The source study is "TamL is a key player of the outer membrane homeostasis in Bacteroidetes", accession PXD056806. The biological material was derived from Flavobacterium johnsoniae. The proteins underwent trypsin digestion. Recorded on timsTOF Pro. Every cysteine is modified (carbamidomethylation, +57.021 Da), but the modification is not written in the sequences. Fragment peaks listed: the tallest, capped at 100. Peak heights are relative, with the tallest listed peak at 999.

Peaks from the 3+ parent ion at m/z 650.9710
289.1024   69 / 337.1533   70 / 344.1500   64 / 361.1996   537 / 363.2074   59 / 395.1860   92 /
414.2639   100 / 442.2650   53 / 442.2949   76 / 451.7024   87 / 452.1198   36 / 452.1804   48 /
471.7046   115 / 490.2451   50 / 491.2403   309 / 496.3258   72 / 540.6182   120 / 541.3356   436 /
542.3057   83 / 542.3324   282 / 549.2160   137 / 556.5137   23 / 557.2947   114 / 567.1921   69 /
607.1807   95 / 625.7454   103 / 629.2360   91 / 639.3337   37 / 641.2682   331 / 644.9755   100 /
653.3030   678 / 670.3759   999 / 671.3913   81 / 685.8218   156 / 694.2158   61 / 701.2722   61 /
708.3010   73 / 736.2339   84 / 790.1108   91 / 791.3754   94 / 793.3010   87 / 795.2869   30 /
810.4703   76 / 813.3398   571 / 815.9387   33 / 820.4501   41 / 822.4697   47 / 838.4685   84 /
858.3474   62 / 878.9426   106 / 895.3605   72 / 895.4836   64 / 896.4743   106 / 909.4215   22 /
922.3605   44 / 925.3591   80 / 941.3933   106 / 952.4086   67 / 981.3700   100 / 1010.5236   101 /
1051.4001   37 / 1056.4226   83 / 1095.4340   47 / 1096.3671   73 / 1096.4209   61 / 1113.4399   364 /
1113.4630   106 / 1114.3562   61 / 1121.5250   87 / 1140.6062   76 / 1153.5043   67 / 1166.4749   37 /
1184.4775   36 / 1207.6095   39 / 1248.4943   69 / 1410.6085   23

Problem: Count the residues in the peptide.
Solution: Its length is 16 residues.

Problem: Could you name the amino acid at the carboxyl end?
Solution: That is arginine (R).

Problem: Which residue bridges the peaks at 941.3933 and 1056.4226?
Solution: The match is aspartate (D): gap 115.0293, residue mass 115.0269.

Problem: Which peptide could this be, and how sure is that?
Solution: KAEIVEPAGDQCYEWR
Match probability: 99%

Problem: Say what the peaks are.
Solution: 361.1996 y2 | 490.2451 y3 | 653.3030 y4 | 813.3398 y5 | 941.3933 y6 | 1056.4226 y7 | 1113.4399 y8 | 1184.4775 y9 | 641.2682 y10^2 | 442.2650 b4 | 541.3356 b5 | 670.3759 b6 | 838.4685 b8 | 895.4836 b9 | 1010.5236 b10 | 1095.4340 y8-H2O | 1096.4209 y8-NH3 | 1166.4749 y9-H2O | 820.4501 b8-H2O | 810.4703 a8 | 644.9755 parent-H2O^3 | 629.2360 internal PAGDQC

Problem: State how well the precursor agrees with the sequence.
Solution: The calculated value is m/z 650.9720, and the resulting error is -1.5 ppm.

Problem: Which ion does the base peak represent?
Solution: The peak at m/z 670.3759 is b6: the first 6 residues (KAEIVE), charge 1+.

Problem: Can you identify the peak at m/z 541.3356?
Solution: m/z 541.3356 is labelled b5, which refers to the first 5 residues (KAEIV), charge 1+.